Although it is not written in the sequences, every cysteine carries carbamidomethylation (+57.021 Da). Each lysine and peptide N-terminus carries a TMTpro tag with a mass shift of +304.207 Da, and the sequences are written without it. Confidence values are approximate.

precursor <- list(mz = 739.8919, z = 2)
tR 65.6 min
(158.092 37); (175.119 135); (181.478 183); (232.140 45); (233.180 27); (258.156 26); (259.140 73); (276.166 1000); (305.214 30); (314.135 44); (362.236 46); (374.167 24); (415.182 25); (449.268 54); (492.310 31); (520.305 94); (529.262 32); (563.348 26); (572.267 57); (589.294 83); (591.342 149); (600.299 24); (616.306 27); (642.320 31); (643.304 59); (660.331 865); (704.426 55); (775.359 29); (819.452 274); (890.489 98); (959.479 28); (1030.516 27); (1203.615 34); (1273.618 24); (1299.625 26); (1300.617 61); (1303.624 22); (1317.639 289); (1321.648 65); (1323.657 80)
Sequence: GSAALDAPTDTR
ID confidence: 0.99
Mods: only the fixed ones | Elemental formula: C55[13C]7H104N16[15N]2O23 | Theoretical neutral mass: 1477.7697 Da | Source protein: DNA repair endonuclease XPF (Ercc4, Q9QZD4) | Protein positions: 660-671 | Organism: Mus musculus | Precursor neutral mass: 1477.769 Da
Assigned peaks:
y1 +R	175.119
y2 +T	276.166
y5 +PTD	589.294
y6 +A	660.331
y7 +D	775.359
y9 +AL	959.479
y10 +A	1030.516
b1 +G	362.236
b2 +S	449.268
b3 +A	520.305
b4 +A	591.342
b5 +L	704.426
b6 +D	819.452
b7 +A	890.489
b10 +PTD	1203.615
y1-NH3	158.092
y2-H2O	258.156
y2-NH3	259.140
y3-NH3	374.167
y5-NH3	572.267
y6-H2O	642.320
y6-NH3	643.304
a3	492.310
a4	563.348
int PTD	314.135
int PTDT	415.182
cleaved tag	305.214

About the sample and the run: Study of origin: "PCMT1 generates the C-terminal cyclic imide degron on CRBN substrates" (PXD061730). Species listed for the study: Homo sapiens and Mus musculus. The sample: run type: fraction series; material: hippocampus; tmt channels: wild type and Crbn knockout mice (4 each); fraction: 10. Enzyme: trypsin. Instrument and fragmentation method: Orbitrap Eclipse, HCD.